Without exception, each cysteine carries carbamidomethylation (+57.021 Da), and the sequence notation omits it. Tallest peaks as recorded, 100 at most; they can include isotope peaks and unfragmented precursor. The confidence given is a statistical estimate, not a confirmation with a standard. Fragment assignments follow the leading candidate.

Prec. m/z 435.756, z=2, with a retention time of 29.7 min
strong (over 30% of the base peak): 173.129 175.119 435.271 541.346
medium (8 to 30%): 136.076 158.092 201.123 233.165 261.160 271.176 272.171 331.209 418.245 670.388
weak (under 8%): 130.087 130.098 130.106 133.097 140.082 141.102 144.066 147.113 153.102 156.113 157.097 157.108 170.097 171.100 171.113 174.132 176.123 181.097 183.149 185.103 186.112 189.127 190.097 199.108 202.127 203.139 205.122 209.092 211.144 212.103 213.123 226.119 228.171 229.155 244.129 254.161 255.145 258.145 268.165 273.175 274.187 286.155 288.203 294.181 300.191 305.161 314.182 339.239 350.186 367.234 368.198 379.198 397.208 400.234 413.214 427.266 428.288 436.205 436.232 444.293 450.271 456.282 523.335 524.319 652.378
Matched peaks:
y1-H2O+: 157.11
y1-NH3+: 158.09
internal-VA: 171.11
a2+: 173.13
a2+ iso1: 174.13
y1+: 175.12
y1+ iso1: 176.12
b2+: 201.12
b2+ iso1: 202.13
internal-PVA: 268.17
y5++: 271.18
y2+: 274.19
internal-PVAV: 367.23
internal-EPVA: 397.21
y4-NH3+: 427.27
y4+: 444.29
y5-NH3+: 524.32
y5+: 541.35
y6-H2O+: 652.38
y6+: 670.39
Best candidate: LSEPVAVR
Estimated probability: 0.95
Modified residues: none
Monoisotopic mass: 869.4971 Da
Bond coverage: 5 of 7
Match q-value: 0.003
Residues the ladder does not order: L1-S2, V5-A6

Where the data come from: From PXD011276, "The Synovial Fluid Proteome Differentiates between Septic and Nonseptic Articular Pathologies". This sample is of Equus caballus origin. The sample: material: synovial fluid; health: osteochondrosis; extract: ProteoMiner low-abundance protein enrichment, on-bead tryptic digest. Enzymatic digestion was performed using trypsin. Source instrument: Q Exactive.